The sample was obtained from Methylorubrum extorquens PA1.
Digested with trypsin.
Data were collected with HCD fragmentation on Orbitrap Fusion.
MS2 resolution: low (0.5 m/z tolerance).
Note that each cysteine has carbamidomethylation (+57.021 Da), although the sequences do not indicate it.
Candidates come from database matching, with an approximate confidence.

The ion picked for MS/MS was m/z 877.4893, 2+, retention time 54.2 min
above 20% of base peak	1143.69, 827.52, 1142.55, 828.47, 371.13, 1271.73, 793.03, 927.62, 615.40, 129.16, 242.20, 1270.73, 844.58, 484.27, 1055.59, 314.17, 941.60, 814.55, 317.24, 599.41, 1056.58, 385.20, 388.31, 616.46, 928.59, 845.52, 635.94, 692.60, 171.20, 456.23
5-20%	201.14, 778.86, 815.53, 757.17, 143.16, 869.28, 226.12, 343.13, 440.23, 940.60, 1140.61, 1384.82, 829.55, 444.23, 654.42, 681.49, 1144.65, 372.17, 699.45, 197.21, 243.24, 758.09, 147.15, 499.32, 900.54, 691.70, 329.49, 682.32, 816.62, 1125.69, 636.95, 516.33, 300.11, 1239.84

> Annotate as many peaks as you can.
y8 = 827.52, y11 = 1142.55, y8+i = 828.47, b4 = 371.13, b9 = 927.62, y6 = 615.40, y1-18 = 129.16, b3 = 242.20, y12 = 1270.73, b5 = 484.27, y10 = 1055.59, b8 = 814.55, y3 = 317.24, y10+i = 1056.58, y4 = 388.31, b9+i = 928.59, y12^2 = 635.94, y13^2 = 692.60, b2 = 171.20, a5 = 456.23, b8+i = 815.53, y14^2 = 757.17, a2 = 143.16, a4 = 343.13, y9 = 940.60, b7-18 = 681.49, b4+i = 372.17, b7 = 699.45, y1 = 147.15, y5-17 = 499.32, y5 = 516.33

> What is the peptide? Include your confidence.
AVAELKSDIPDVQAGIK [99%]